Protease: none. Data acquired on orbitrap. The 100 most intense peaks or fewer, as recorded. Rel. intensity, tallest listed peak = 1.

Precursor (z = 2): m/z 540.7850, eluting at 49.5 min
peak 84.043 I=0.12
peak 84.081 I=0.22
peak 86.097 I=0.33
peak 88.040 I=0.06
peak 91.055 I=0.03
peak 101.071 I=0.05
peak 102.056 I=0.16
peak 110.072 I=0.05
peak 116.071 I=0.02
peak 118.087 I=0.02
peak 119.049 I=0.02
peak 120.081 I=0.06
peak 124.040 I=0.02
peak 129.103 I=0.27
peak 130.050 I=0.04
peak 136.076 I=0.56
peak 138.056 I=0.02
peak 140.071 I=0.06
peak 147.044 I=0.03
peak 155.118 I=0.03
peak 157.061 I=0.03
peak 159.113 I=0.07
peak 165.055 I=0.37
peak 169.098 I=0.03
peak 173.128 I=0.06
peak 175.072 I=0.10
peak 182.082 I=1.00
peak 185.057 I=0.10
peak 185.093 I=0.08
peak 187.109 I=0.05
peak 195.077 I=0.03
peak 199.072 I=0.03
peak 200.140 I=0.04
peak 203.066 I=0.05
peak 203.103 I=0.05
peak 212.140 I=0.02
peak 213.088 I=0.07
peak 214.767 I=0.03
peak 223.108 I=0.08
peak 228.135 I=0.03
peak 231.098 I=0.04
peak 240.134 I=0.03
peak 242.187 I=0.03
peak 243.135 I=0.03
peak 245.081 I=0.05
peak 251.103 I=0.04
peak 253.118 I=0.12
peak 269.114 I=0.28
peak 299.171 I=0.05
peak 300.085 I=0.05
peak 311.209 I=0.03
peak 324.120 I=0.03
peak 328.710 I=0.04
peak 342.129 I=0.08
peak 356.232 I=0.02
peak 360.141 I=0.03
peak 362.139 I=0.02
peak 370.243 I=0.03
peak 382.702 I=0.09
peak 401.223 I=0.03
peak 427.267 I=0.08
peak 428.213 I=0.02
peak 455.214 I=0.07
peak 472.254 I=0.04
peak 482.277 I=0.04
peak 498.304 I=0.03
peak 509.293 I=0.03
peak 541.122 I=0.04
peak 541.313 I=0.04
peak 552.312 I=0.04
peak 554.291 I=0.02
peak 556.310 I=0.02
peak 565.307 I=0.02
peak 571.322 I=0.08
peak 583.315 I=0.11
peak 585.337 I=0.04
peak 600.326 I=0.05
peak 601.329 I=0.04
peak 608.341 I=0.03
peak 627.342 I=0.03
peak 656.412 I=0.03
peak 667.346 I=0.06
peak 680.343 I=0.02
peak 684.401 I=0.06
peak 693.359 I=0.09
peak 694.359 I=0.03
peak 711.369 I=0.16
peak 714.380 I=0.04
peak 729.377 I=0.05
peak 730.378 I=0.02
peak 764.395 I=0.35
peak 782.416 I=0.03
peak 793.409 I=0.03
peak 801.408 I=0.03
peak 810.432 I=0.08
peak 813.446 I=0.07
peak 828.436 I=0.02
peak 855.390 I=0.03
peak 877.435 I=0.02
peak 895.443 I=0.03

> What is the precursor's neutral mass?
It comes to 1079.555 Da, via (m/z − 1.00728) × 2.

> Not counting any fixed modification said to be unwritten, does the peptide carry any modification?
No reportable modification.

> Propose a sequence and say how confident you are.
ETELKQVAY 99%

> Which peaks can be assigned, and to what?
mz,ion
84.043,imm E-18
84.081,imm K-17
86.097,imm L/I
101.071,imm Q
102.056,a(1)
136.076,imm Y
182.082,y(1)
203.103,a(2)
213.088,b(2)-18
231.098,b(2)
253.118,y(2)
299.171,internal QVA
342.129,b(3)-18
356.232,internal KQV
360.141,b(3)
370.243,internal LKQ
427.267,internal KQVA
455.214,b(4)-18
583.315,b(5)-18
608.341,y(5)
711.369,b(6)-18
729.377,b(6)
730.378,b(6) 13C
810.432,b(7)-18
828.436,b(7)

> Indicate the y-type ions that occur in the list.
y1, y2 and y5.

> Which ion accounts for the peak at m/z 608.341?
The annotation at m/z 608.341 is y(5), which stands for the last 5 residues (KQVAY), charge 1+.